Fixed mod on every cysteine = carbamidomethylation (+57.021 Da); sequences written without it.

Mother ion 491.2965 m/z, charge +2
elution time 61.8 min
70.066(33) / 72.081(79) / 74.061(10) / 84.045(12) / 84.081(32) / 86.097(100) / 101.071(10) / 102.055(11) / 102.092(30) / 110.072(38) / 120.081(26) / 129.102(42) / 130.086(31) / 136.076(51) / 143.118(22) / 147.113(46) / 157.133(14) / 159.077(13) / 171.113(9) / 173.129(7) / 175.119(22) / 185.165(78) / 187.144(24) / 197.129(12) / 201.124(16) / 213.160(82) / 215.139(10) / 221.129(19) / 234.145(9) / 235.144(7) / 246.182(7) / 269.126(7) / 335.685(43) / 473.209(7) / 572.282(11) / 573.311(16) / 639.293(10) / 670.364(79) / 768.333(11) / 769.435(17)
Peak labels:
* 86.097 = immonium L/I
* 213.160 = b2
* 72.081 = immonium V
* 670.364 = y7
* 185.165 = a2
* 335.685 = y7++
* 70.066 = immonium P
* 175.119 = y1
* 769.435 = y8
* 573.311 = y6
* 197.129 = internal-VP
* 269.126 = internal-PGN
First choice: VIVPGNVGAR
Probability correct: 0.90
PTMs: none
Elemental formula: C43H76N14O12
Monoisotopic mass: 980.5767 Da
Mass error: +1.8 ppm
Intensity explained: 51%
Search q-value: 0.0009
From protein: sulfite oxidase (suox-1, Q9XTQ8)
Protein's organism: Caenorhabditis elegans
Order not shown by the fragments: V1-I2, G5-A9

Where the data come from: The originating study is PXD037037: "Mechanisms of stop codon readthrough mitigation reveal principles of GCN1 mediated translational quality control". Species in the dataset: Caenorhabditis elegans and Homo sapiens. Digestion: trypsin. MS2 spectra: HCD, acquired on Q Exactive HF.